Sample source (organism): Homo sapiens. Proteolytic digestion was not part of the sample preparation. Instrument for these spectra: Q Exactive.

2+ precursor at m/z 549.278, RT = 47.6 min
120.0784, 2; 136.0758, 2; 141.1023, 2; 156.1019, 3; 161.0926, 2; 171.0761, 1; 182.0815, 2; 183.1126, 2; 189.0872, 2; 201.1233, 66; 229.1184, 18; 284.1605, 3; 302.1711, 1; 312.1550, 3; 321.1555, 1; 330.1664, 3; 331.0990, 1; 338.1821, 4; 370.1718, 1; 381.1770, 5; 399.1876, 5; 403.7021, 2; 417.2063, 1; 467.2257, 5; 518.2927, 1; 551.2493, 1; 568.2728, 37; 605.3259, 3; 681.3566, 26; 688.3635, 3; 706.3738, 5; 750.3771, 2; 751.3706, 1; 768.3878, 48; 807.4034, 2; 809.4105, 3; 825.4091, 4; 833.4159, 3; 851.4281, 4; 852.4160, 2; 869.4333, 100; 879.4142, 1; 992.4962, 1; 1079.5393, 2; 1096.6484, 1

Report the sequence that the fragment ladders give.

The 2+ precursor at m/z 549.278 corresponds to a neutral mass of 1096.541 Da.

y series read C-terminus first; origin at water plus a proton (19.018):
y1 182.0815: +163.0637 = Y
y2 338.1821: +156.1006 = R
y3 467.2257: +129.0436 = E
y4 568.2728: +101.0471 = T
y5 681.3566: +113.0838 = L/I
y6 768.3878: +87.0312 = S
y7 869.4333: +101.0455 = T
How far from the last y ion to MH+? 228.12 = possibly D + L/I, or E + V (order not shown)

Starting from a proton (1.007), the b series reads from the N-terminus:
b2 229.1184: +228.1111 = possibly D + L/I, or E + V, or M + P (order not shown)
b3 330.1664: +101.0480 = T

Combined: (228.1111 Da)TSLTERY. These steps give only the mass of each gap. Read L as L or I.

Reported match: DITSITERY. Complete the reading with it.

DI accounts for the 228.1111 gap (calc. 228.111).
Calculated mass 1096.540 Da; observed 1096.541 Da.

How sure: 99%
Labelled peaks: 136.0758 imm Y; 161.0926 int(TS-CO); 171.0761 int(TS-H2O); 182.0815 y1; 189.0872 int(TS); 201.1233 a2; 229.1184 b2; 302.1711 a3; 312.1550 b3-H2O; 321.1555 y2-NH3; 330.1664 b3; 338.1821 y2; 399.1876 b4-H2O; 467.2257 y3; 551.2493 y4-NH3; 568.2728 y4; 681.3566 y5; 750.3771 y6-H2O; 768.3878 y6; 851.4281 y7-H2O; 852.4160 y7-NH3; 869.4333 y7